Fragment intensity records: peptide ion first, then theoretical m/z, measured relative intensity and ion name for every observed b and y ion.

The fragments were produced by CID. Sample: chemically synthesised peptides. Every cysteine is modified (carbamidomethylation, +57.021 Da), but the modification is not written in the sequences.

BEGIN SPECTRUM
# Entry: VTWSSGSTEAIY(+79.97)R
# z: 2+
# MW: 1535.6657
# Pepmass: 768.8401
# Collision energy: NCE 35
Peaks
387.203,30 <b3>
418.149,509 <y2>
460.200,40 <y7^2+>
474.235,100 <b4>
488.710,60 <y8^2+>
531.233,220 <y3>
532.226,70 <y9^2+>
561.267,40 <b5>
575.742,50 <y10^2+>
602.270,260 <y4>
618.288,100 <b6>
668.782,999 <y11^2+>
705.320,240 <b7>
719.306,619 <y12^2+>
731.312,400 <y5>
806.368,90 <b8>
832.360,230 <y6>
919.392,220 <y7>
935.411,90 <b9>
976.414,440 <y8>
1006.448,110 <b10>
1063.446,380 <y9>
1119.532,200 <b11>
1150.478,330 <y10>
1336.557,70 <y11>
1362.561,90 <b12>
END SPECTRUM

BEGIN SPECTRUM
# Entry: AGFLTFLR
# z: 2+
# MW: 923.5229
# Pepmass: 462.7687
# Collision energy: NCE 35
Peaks
175.119,60 <y1>
276.134,260 <b3>
288.203,90 <y2>
389.218,480 <b4>
398.739,450 <y6^2+>
427.250,40 <y7^2+>
435.271,420 <y3>
490.266,200 <b5>
536.319,999 <y4>
637.334,50 <b6>
649.403,390 <y5>
750.419,100 <b7>
796.472,70 <y6>
853.493,30 <y7>
END SPECTRUM

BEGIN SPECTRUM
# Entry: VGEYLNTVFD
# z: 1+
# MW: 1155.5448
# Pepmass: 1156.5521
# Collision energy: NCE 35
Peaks
449.203,22 <b4>
562.287,89 <b5>
595.272,67 <y5>
676.330,111 <b6>
777.378,178 <b7>
871.420,67 <y7>
876.446,866 <b8>
1000.462,44 <y8>
1023.515,999 <b9>
1057.484,22 <y9>
END SPECTRUM

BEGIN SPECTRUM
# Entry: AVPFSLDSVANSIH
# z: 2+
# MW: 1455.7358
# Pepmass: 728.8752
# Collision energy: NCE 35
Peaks
470.236,30 <y4>
541.273,40 <y5>
615.350,20 <b6>
643.822,999 <y12^2+>
842.400,40 <y8>
916.477,20 <b9>
987.515,30 <b10>
1042.516,20 <y10>
1101.557,10 <b11>
1286.638,20 <y12>
END SPECTRUM

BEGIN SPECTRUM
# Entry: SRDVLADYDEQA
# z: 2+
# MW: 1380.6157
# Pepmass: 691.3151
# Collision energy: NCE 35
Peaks
218.114,30 <y2>
347.156,10 <y3>
359.167,40 <b3>
458.236,100 <b4>
460.727,30 <b8^2+>
462.183,80 <y4>
518.241,90 <b9^2+>
571.320,280 <b5>
582.762,230 <b10^2+>
625.246,130 <y5>
642.357,619 <b6>
646.791,999 <b11^2+>
647.799,100 <y11^2+>
740.273,180 <y6>
757.384,200 <b7>
811.310,170 <y7>
920.447,290 <b8>
924.395,140 <y8>
1035.474,150 <b9>
1138.490,20 <y10>
1164.517,230 <b10>
END SPECTRUM

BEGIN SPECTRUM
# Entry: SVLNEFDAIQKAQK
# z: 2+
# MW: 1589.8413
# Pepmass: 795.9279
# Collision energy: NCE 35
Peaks
275.171,70 <y2>
300.192,100 <b3>
346.208,240 <y3>
451.259,10 <y8^2+>
524.793,20 <y9^2+>
589.314,110 <y10^2+>
602.362,10 <y5>
623.327,30 <b11^2+>
646.336,290 <y11^2+>
658.846,30 <b12^2+>
690.346,20 <b6>
702.878,999 <y12^2+>
715.446,30 <y6>
722.875,50 <b13^2+>
752.412,50 <y13^2+>
786.483,230 <y7>
876.410,90 <b8>
901.510,160 <y8>
1245.647,220 <b11>
1291.664,210 <y11>
1316.684,200 <b12>
1404.748,50 <y12>
1444.743,250 <b13>
END SPECTRUM

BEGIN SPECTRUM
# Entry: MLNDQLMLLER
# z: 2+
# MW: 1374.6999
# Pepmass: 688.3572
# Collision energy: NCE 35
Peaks
245.132,160 <b2>
304.162,330 <y2>
331.189,10 <y5^2+>
359.175,120 <b3>
417.246,619 <y3>
474.202,190 <b4>
509.273,30 <y8^2+>
530.330,809 <y4>
566.295,230 <y9^2+>
602.260,240 <b5>
622.837,160 <y10^2+>
661.370,999 <y5>
715.344,220 <b6>
774.454,569 <y6>
846.385,220 <b7>
902.513,300 <y7>
959.469,220 <b8>
1017.540,330 <y8>
1072.553,170 <b9>
1131.583,729 <y9>
1201.596,110 <b10>
1244.667,40 <y10>
END SPECTRUM

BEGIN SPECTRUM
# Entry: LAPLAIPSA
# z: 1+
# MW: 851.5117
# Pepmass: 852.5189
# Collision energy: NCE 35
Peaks
282.181,40 <b3>
387.224,20 <y4>
395.265,60 <b4>
466.302,160 <b5>
579.386,999 <b6>
668.398,90 <y7>
676.439,30 <b7>
763.471,90 <b8>
END SPECTRUM

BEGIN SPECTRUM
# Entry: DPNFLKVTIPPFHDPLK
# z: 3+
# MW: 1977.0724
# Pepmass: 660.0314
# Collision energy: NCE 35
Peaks
357.250,210 <y3>
358.192,30 <b6^2+>
427.232,20 <y7^2+>
458.250,20 <b8^2+>
472.277,20 <y4>
474.198,40 <b4>
475.758,999 <y8^2+>
514.792,20 <b9^2+>
532.300,40 <y9^2+>
563.319,20 <b10^2+>
587.282,60 <b5>
609.336,20 <y5>
632.358,90 <y11^2+>
752.948,60 <y13^2+>
753.909,60 <b13^2+>
756.404,20 <y6>
811.422,250 <b14^2+>
814.446,20 <b7>
826.482,30 <y14^2+>
853.457,160 <y7>
883.504,30 <y15^2+>
915.493,50 <b8>
916.491,40 <b16^2+>
950.509,310 <y8>
1028.578,300 <b9>
END SPECTRUM

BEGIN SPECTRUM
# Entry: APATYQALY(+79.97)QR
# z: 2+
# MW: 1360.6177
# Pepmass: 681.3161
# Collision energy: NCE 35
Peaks
240.134,70 <b3>
303.178,110 <y2>
341.182,120 <b4>
429.697,20 <y6^2+>
504.245,160 <b5>
511.229,50 <y7^2+>
546.207,769 <y3>
561.753,100 <y8^2+>
597.271,150 <y9^2+>
632.304,490 <b6>
645.798,699 <y10^2+>
659.291,629 <y4>
703.341,110 <b7>
730.328,999 <y5>
816.425,270 <b8>
858.387,80 <y6>
1021.450,619 <y7>
1059.455,100 <b9>
1122.498,440 <y8>
1187.513,50 <b10>
1193.535,230 <y9>
END SPECTRUM

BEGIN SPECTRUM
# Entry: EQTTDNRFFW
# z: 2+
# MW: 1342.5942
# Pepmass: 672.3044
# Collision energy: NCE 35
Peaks
205.097,307 <y1>
258.108,77 <b2>
352.166,269 <y2>
359.156,38 <b3>
385.193,38 <y5^2+>
496.725,38 <b8^2+>
499.234,77 <y3>
543.754,115 <y8^2+>
570.259,999 <b9^2+>
575.231,38 <b5>
607.783,38 <y9^2+>
655.335,500 <y4>
769.378,115 <y5>
845.375,38 <b7>
884.405,115 <y6>
985.453,115 <y7>
992.443,115 <b8>
1086.500,154 <y8>
1139.512,461 <b9>
END SPECTRUM

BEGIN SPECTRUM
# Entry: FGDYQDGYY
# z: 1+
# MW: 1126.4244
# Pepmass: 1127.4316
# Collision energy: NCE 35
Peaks
320.124,20 <b3>
402.166,10 <y3>
483.187,60 <b4>
517.193,10 <y4>
611.246,170 <b5>
645.251,80 <y5>
726.273,280 <b6>
783.294,90 <b7>
808.315,40 <y6>
946.358,999 <b8>
END SPECTRUM